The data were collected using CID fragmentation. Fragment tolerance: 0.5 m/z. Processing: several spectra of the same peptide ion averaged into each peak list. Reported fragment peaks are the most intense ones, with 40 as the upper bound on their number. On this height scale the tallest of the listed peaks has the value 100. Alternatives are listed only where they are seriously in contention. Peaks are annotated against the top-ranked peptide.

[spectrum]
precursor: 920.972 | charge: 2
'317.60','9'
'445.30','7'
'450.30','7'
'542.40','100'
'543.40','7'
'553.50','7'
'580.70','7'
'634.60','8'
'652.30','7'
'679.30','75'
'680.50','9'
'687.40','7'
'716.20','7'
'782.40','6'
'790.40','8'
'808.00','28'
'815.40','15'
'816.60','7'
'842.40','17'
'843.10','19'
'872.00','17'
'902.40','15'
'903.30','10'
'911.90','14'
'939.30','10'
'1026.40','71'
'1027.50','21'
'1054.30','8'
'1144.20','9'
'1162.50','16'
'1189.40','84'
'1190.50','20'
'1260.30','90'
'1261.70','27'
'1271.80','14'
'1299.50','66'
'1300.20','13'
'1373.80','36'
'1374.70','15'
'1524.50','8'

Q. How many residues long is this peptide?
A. The peptide is 18 residues long.

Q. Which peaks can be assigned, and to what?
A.
  445.30 y5
  542.40 y6
  679.30 y7
  939.30 y9
  1026.40 y10
  1189.40 y11
  1260.30 y12
  1373.80 y13
  687.40 y13++
  843.10 y16++
  652.30 b7
  815.40 b8
  902.40 b9
  1162.50 b11
  1299.50 b12
  1524.50 b15
  790.40 y8-H2O
  450.30 b5-H2O
  553.50 a6
  911.90 prec-H2O++
  543.40 y6 isotope
  816.60 b8 isotope
  903.30 b9 isotope
  1027.50 y10 isotope
  1190.50 y11 isotope
  1374.70 y13 isotope

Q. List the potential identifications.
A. VGPTLIAYSMEHPGAAAR
Estimated confidence: 99%
Lower-ranked matches: none

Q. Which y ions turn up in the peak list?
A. y5, y6, y7, y9, y10, y11, y12, y13 and y16.

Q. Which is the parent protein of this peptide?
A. Large ribosomal subunit protein uL10 (rplJ, P0A7J3), residues 77 to 94.